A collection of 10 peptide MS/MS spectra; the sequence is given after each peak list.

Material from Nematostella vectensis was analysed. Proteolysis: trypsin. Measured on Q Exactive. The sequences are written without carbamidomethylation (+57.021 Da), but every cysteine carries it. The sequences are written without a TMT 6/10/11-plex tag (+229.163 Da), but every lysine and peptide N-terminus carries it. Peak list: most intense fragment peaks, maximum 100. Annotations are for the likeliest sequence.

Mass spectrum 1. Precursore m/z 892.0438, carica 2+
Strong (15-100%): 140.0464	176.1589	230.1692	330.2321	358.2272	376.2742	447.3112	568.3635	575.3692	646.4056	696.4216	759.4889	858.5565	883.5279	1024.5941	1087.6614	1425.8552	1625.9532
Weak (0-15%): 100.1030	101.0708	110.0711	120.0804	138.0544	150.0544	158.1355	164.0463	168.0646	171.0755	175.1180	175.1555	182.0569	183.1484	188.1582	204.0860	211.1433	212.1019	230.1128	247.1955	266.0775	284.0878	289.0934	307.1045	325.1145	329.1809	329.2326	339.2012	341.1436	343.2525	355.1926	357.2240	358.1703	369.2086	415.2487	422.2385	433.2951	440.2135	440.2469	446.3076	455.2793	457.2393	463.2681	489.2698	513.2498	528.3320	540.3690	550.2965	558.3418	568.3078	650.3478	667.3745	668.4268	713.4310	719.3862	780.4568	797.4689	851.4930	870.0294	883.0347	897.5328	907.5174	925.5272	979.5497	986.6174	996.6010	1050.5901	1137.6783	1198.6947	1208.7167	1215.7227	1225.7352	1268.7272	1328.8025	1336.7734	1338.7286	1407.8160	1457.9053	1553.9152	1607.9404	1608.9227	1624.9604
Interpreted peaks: 376.2742: y1, 447.3112: y2, 575.3692: y3, 646.4056: y4, 759.4889: y5, 858.5565: y6, 986.6174: y7, 1087.6614: y8, 1215.7227: y9, 1328.8025: y10, 1425.8552: y11, 713.4310: y11²⁺, 358.2272: b1, 455.2793: b2, 568.3635: b3, 696.4216: b4, 797.4689: b5, 925.5272: b6, 1024.5941: b7, 1137.6783: b8, 1208.7167: b9, 1336.7734: b10, 1407.8160: b11, 558.3418: y3-NH3, 1198.6947: y9-NH3, 907.5174: b6-H2O, 330.2321: a1, 540.3690: a3, 668.4268: a4, 897.5328: a6, 996.6010: a7, 883.0347: p-H2O²⁺, 883.5279: p-NH3²⁺, 183.1484: internal PI-CO, 211.1433: internal PI, 212.1019: internal QT-H2O, 230.1128: internal QT, 329.1809: internal TQV, 339.2012: internal PIQ, 358.1703: internal QTQ, 440.2469: internal PIQT, 457.2393: internal QTQV, 568.3078: internal PIQTQ, 667.3745: internal PIQTQV, 101.0708: immonium Q, 230.1692: tag ion
Candidate sequences: {"QPIQTQVLAQAK": 0.99}

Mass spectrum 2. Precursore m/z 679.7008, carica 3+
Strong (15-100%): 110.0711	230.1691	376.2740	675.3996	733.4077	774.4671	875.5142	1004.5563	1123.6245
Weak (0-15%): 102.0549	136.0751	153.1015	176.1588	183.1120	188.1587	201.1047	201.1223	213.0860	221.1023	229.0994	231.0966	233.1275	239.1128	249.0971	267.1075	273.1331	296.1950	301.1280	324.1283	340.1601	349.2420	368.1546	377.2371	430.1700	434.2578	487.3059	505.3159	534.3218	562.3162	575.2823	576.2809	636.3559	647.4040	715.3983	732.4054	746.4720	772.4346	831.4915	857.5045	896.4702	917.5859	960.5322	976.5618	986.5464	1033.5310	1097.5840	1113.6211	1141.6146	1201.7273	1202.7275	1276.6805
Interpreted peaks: 376.2740: y1, 505.3159: y2, 636.3559: y3, 733.4077: y4, 896.4702: y5, 1033.5310: y6, 377.2371: b1, 434.2578: b2, 562.3162: b3, 675.3996: b4, 774.4671: b5, 875.5142: b6, 1004.5563: b7, 1141.6146: b8, 487.3059: y2-H2O, 715.3983: y4-H2O, 857.5045: b6-H2O, 986.5464: b7-H2O, 349.2420: a1, 534.3218: a3, 647.4040: a4, 746.4720: a5, 976.5618: a7, 1113.6211: a8, 183.1120: internal VT-H2O, 201.1047: internal PM-CO, 201.1223: internal VT, 213.0860: internal TE-H2O, 229.0994: internal PM, 231.0966: internal TE, 239.1128: internal EH-CO, 249.0971: internal EH-H2O, 267.1075: internal EH, 273.1331: internal HY-CO, 301.1280: internal HY, 368.1546: internal TEH, 430.1700: internal EHY, 102.0549: immonium E, 110.0711: immonium H, 136.0751: immonium Y, 230.1691: tag ion
Candidate sequences: {"FGQIVTEHYPMEK": 0.99}

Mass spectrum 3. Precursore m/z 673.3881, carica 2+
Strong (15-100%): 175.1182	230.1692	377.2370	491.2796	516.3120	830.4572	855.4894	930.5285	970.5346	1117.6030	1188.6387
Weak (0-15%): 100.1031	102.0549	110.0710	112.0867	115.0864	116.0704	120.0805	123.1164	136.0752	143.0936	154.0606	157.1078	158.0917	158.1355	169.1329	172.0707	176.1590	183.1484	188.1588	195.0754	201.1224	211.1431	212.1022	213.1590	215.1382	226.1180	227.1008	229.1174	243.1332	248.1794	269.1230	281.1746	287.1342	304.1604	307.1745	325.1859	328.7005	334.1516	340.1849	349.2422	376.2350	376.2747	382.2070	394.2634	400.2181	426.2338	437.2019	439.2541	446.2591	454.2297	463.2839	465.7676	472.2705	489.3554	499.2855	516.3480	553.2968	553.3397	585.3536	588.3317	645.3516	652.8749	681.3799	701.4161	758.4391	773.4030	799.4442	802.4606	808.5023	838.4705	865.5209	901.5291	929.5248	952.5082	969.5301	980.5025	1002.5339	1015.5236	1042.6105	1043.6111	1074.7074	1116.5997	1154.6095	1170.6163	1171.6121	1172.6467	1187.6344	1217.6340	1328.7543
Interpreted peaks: 175.1182: y1, 304.1604: y2, 516.3120: y4, 645.3516: y5, 758.4391: y6, 855.4894: y7, 969.5301: y8, 377.2370: b1, 491.2796: b2, 588.3317: b3, 701.4161: b4, 830.4572: b5, 929.5248: b6, 1042.6105: b7, 157.1078: y1-H2O, 158.0917: y1-NH3, 287.1342: y2-NH3, 400.2181: y3-NH3, 499.2855: y4-NH3, 838.4705: y7-NH3, 952.5082: y8-NH3, 349.2422: a1, 463.2839: a2, 802.4606: a5, 901.5291: a6, 183.1484: internal PL-CO, 201.1224: internal EV-CO, 211.1431: internal PL, 212.1022: internal NP, 213.1590: internal VL, 215.1382: internal LE-CO, 229.1174: internal EV, 243.1332: internal LE, 325.1859: internal NPL, 340.1849: internal PLE, 439.2541: internal PLEV, 454.2297: internal NPLE, 681.3799: internal PLEVLE, 102.0549: immonium E, 112.0867: immonium R-NH3, 120.0805: immonium F, 230.1692: tag ion
Candidate sequences: {"FNPLEVLER": 0.99}

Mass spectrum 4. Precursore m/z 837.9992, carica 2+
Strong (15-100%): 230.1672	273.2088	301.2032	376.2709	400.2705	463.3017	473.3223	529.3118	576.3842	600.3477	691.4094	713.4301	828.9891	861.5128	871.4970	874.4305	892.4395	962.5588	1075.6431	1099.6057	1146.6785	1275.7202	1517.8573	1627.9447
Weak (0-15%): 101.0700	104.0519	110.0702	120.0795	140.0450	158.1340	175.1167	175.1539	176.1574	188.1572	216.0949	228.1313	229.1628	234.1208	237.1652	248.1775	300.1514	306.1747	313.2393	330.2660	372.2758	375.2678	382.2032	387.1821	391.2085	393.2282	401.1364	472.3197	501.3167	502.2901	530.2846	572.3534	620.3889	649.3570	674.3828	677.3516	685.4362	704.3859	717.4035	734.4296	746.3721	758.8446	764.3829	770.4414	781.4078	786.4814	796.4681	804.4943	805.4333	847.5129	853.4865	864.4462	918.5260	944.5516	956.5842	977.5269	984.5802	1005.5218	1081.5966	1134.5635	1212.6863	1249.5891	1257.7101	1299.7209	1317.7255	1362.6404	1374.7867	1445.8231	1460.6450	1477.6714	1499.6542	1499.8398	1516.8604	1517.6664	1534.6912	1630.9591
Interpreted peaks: 376.2709: y1, 463.3017: y2, 576.3842: y3, 691.4094: y4, 804.4943: y5, 861.5128: y6, 962.5588: y7, 1075.6431: y8, 1146.6785: y9, 1275.7202: y10, 1374.7867: y11, 301.2032: b1, 400.2705: b2, 529.3118: b3, 600.3477: b4, 713.4301: b5, 871.4970: b7, 984.5802: b8, 1099.6057: b9, 1212.6863: b10, 1299.7209: b11, 674.3828: y4-NH3, 786.4814: y5-H2O, 944.5516: y7-H2O, 1257.7101: y10-H2O, 796.4681: b6-H2O, 853.4865: b7-H2O, 1081.5966: b9-H2O, 273.2088: a1, 372.2758: a2, 501.3167: a3, 572.3534: a4, 685.4362: a5, 956.5842: a8, 828.9891: p-H2O²⁺, 300.1514: internal VEA, 387.1821: internal TGID, 230.1672: tag ion
Candidate sequences: {"AVEALTGIDISK": 0.99}

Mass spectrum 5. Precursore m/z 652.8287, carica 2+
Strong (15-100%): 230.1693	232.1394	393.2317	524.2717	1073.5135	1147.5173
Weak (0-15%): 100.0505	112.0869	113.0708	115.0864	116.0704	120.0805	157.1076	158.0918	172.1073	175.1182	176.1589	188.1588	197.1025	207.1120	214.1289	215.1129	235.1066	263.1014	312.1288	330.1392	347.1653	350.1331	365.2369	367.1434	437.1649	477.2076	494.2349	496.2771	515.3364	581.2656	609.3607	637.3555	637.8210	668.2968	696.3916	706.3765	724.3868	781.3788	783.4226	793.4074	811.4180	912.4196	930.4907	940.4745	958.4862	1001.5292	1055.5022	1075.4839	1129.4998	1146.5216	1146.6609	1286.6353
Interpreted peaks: 175.1182: y1, 232.1394: y2, 347.1653: y3, 494.2349: y4, 581.2656: y5, 668.2968: y6, 781.3788: y7, 912.4196: y8, 393.2317: b1, 524.2717: b2, 637.3555: b3, 724.3868: b4, 811.4180: b5, 958.4862: b6, 1073.5135: b7, 157.1076: y1-H2O, 158.0918: y1-NH3, 214.1289: y2-H2O, 215.1129: y2-NH3, 330.1392: y3-NH3, 477.2076: y4-NH3, 706.3765: b4-H2O, 793.4074: b5-H2O, 940.4745: b6-H2O, 1055.5022: b7-H2O, 365.2369: a1, 496.2771: a2, 609.3607: a3, 696.3916: a4, 783.4226: a5, 930.4907: a6, 207.1120: internal SF-CO, 235.1066: internal SF, 263.1014: internal FD, 350.1331: internal SFD, 437.1649: internal SSFD, 112.0869: immonium R-NH3, 120.0805: immonium F, 230.1693: tag ion
Candidate sequences: {"YMLSSFDGR": 0.99}

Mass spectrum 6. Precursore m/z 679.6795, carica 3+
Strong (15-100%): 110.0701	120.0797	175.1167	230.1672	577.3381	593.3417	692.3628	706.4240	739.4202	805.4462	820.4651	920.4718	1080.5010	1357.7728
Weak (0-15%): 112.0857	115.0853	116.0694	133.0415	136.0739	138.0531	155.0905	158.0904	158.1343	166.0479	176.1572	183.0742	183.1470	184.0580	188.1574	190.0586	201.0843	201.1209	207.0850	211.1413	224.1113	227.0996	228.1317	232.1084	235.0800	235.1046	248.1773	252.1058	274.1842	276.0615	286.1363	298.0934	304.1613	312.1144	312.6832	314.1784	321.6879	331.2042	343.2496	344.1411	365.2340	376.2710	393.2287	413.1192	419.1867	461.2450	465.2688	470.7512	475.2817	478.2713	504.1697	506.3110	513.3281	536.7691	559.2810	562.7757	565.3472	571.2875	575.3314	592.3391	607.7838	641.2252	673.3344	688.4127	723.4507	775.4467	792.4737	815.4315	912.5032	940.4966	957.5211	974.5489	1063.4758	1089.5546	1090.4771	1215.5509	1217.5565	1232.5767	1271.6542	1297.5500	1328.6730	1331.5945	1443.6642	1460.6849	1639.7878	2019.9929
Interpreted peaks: 175.1167: y1, 274.1842: y2, 331.2042: y3, 478.2713: y4, 577.3381: y5, 692.3628: y6, 805.4462: y7, 920.4718: y8, 1080.5010: y9, 1217.5565: y10, 1331.5945: y11, 393.2287: b1, 506.3110: b2, 593.3417: b3, 706.4240: b4, 820.4651: b5, 957.5211: b6, 559.2810: b7²⁺, 1232.5767: b8, 673.3344: b9²⁺, 1460.6849: b10, 158.0904: y1-NH3, 314.1784: y3-NH3, 461.2450: y4-NH3, 1063.4758: y9-NH3, 575.3314: b3-H2O, 688.4127: b4-H2O, 940.4966: b6-NH3, 470.7512: b6-NH3²⁺, 1215.5509: b8-NH3, 607.7838: b8-H2O²⁺, 1443.6642: b10-NH3, 365.2340: a1, 565.3472: a3, 792.4737: a5, 201.1209: internal LS, 224.1113: internal NH-CO, 228.1317: internal IN, 252.1058: internal NH, 276.0615: internal CD, 298.0934: internal HC, 304.1613: internal VFG, 344.1411: internal DID, 413.1192: internal HCD, 419.1867: internal DVFG, 504.1697: internal CDID, 110.0701: immonium H, 112.0857: immonium R-NH3, 120.0797: immonium F, 133.0415: immonium C(cam), 136.0739: immonium Y, 230.1672: tag ion
Candidate sequences: {"YLSINHCDIDVFGVR": 0.99}

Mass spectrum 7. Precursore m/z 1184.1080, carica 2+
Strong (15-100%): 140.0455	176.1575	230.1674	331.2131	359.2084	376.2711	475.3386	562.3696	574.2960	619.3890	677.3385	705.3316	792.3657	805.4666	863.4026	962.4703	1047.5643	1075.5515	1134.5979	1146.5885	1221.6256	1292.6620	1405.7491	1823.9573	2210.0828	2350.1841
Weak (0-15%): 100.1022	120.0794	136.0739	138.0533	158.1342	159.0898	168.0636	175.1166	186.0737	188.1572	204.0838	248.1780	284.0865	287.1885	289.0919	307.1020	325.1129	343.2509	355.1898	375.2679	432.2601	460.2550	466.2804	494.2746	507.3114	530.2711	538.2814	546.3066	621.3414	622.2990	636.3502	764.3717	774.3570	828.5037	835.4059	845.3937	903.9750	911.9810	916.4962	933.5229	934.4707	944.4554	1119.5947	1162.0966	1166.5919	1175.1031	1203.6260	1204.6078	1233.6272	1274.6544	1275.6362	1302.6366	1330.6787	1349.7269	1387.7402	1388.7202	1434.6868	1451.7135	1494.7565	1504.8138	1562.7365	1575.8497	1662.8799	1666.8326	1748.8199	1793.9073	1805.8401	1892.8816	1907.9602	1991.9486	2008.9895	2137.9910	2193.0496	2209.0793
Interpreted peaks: 376.2711: y1, 475.3386: y2, 562.3696: y3, 619.3890: y4, 805.4666: y5, 933.5229: y6, 1047.5643: y7, 1134.5979: y8, 1221.6256: y9, 1292.6620: y10, 1405.7491: y11, 1504.8138: y12, 1575.8497: y13, 1662.8799: y14, 1793.9073: y15, 1907.9602: y16, 2008.9895: y17, 359.2084: b1, 460.2550: b2, 574.2960: b3, 705.3316: b4, 792.3657: b5, 863.4026: b6, 962.4703: b7, 1075.5515: b8, 1146.5885: b9, 1233.6272: b10, 1434.6868: b12, 1562.7365: b13, 1748.8199: b14, 1805.8401: b15, 1892.8816: b16, 1991.9486: b17, 916.4962: y6-NH3, 1203.6260: y9-H2O, 1204.6078: y9-NH3, 1274.6544: y10-H2O, 1275.6362: y10-NH3, 1387.7402: y11-H2O, 1388.7202: y11-NH3, 774.3570: b5-H2O, 845.3937: b6-H2O, 944.4554: b7-H2O, 1302.6366: b11-H2O, 331.2131: a1, 432.2601: a2, 546.3066: a3, 677.3385: a4, 764.3717: a5, 835.4059: a6, 934.4707: a7, 1175.1031: p-H2O²⁺, 159.0898: immonium W, 230.1674: tag ion
Candidate sequences: {"ETNMSAVIASSNQWGSVK": 0.90}

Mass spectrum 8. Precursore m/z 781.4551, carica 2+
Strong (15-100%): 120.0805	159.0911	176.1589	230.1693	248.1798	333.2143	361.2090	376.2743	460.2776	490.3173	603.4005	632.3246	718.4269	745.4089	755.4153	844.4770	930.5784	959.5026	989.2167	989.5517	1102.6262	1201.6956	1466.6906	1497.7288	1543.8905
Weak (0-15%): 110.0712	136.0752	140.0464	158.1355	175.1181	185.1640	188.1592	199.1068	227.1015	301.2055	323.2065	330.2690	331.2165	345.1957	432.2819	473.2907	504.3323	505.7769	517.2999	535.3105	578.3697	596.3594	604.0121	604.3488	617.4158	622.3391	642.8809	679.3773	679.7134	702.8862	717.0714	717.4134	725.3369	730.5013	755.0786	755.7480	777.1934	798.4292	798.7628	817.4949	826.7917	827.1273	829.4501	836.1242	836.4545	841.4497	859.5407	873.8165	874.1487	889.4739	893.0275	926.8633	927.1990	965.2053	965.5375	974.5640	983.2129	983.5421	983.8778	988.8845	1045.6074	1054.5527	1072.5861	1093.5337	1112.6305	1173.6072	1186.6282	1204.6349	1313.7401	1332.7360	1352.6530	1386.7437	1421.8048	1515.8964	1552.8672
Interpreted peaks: 376.2743: y1, 490.3173: y2, 603.4005: y3, 718.4269: y4, 817.4949: y5, 930.5784: y6, 1045.6074: y7, 1102.6262: y8, 1201.6956: y9, 361.2090: b1, 460.2776: b2, 517.2999: b3, 632.3246: b4, 745.4089: b5, 844.4770: b6, 959.5026: b7, 1072.5861: b8, 1186.6282: b9, 473.2907: y2-NH3, 333.2143: a1, 432.2819: a2, 717.4134: a5, 230.1693: tag ion
Candidate sequences: {"MVGDLVDINK": 0.99}

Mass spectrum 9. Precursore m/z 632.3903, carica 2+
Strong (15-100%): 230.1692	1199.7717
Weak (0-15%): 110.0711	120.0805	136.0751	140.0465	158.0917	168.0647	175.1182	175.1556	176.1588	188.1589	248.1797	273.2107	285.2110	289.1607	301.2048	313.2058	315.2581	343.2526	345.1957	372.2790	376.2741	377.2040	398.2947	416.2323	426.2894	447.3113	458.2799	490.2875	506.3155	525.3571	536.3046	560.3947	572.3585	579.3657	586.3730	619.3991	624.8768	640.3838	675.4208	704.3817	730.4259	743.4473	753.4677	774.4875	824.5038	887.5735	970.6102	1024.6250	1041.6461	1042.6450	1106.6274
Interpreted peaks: 376.2741: y1, 447.3113: y2, 560.3947: y3, 675.4208: y4, 774.4875: y5, 887.5735: y6, 377.2040: b1, 490.2875: b2, 704.3817: b4, 426.2894: b2-CH4SO, 525.3571: b3-CH4SO, 640.3838: b4-CH4SO, 753.4677: b5-CH4SO, 824.5038: b6-CH4SO, 230.1692: tag ion
Candidate sequences: {"M[+15.9949]IVDIAK": 0.90}

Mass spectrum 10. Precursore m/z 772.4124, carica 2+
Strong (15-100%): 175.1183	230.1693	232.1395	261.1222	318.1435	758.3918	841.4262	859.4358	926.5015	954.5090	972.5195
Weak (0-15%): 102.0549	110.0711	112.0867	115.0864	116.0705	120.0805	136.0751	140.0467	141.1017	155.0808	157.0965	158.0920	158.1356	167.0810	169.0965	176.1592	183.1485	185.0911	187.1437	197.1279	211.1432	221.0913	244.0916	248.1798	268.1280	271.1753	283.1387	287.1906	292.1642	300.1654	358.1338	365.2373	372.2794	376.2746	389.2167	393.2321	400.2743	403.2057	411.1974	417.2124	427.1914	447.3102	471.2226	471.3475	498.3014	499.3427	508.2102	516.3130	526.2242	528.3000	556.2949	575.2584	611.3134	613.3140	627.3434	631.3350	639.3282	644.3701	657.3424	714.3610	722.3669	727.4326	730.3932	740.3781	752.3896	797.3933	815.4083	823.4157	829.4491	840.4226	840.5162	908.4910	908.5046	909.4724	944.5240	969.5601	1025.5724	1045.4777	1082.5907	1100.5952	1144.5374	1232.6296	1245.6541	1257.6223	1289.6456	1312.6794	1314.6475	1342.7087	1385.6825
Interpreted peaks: 175.1183: y1, 232.1395: y2, 575.2584: y5, 1045.4777: y9, 1144.5374: y10, 1257.6223: y11, 287.1906: b1, 400.2743: b2, 499.3427: b3, 727.4326: b5, 840.5162: b6, 969.5601: b7, 1100.5952: b8, 1312.6794: b10, 158.0920: y1-NH3, 427.1914: y4-NH3, 1082.5907: b8-H2O, 372.2794: a2, 471.3475: a3, 102.0549: immonium E, 112.0867: immonium R-NH3, 230.1693: tag ion
Candidate sequences: {"GLVPMIEMPDGR": 0.99}